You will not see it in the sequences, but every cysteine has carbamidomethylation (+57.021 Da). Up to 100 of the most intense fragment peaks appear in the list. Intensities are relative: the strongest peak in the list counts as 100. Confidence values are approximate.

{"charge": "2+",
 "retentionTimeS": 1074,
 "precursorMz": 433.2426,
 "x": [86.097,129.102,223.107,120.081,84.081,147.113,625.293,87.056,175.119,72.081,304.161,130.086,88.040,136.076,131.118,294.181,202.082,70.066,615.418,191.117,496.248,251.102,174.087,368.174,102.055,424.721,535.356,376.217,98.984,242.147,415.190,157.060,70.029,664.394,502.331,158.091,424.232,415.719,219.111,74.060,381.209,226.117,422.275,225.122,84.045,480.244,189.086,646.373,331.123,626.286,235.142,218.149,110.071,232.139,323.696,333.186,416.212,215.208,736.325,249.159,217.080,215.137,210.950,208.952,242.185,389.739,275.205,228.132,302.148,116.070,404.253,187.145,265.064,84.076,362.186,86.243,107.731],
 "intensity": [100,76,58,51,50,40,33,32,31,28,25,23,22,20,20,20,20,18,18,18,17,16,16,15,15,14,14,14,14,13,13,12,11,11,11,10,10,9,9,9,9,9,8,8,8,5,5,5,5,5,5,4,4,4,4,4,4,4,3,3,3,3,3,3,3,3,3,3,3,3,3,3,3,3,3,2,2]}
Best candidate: NSEIKFK, 99%
Modifications: none
Precursor mass error: +0.1 ppm
Observed mass: 864.471 Da
Fragment assignments: 147.11 y1 +K; 294.18 y2 +F; 422.28 y3 +K; 535.36 y4 +I; 664.39 y5 +E; 376.22 y6^2 +S; 202.08 b2 +NS; 331.12 b3 +E; 129.10 y1-18; 130.09 y1-17; 323.70 y5-18^2; 87.06 a1; 174.09 a2; 424.23 precursor-18^2; 424.72 precursor-17^2; 84.05 imm. E-18; 84.08 imm. K-17; 86.10 imm. L/I; 102.06 imm. E; 120.08 imm. F

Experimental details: This sample is of Nasonia vitripennis origin. Enzyme used for proteolysis: trypsin. Instrument: Q Exactive HF.